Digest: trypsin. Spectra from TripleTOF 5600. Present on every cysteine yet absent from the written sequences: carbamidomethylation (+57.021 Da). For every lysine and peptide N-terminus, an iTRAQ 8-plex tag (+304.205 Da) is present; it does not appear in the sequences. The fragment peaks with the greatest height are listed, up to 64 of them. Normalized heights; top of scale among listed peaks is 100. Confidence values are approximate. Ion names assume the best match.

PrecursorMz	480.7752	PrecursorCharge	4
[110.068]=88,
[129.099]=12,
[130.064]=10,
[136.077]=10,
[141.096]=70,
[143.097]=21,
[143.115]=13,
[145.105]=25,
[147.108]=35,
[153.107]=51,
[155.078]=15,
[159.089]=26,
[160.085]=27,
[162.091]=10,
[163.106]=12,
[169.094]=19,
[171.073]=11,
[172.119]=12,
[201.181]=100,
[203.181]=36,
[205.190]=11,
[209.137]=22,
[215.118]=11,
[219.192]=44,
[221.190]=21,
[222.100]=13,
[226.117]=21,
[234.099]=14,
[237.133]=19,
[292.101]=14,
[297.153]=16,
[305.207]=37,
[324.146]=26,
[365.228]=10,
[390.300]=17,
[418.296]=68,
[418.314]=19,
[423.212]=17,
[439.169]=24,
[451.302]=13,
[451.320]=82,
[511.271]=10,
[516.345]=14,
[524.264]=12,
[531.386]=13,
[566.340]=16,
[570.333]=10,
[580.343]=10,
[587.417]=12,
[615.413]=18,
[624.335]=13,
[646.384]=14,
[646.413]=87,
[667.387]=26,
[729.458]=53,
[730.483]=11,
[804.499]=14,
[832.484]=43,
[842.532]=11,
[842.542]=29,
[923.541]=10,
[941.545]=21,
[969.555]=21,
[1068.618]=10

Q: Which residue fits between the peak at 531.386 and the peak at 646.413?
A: Gap: 115.027 | Match: aspartate (D) | Residue mass: 115.027

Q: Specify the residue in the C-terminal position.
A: Lysine, K.

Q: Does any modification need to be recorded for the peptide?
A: Nope.

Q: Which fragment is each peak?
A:
ion	m/z
Imm-H	110.068
Imm-W	159.089
a1	390.300
b1	418.296
internal WHV	423.212
y1	451.320
b2	531.386
y2	566.340
b7++	570.333
b3	646.413
y3	667.387
a4	804.499
b4	832.484
b5	969.555
b6	1068.618

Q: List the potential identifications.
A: ILDWHVANTDK
Match confidence: 99%
Next best: -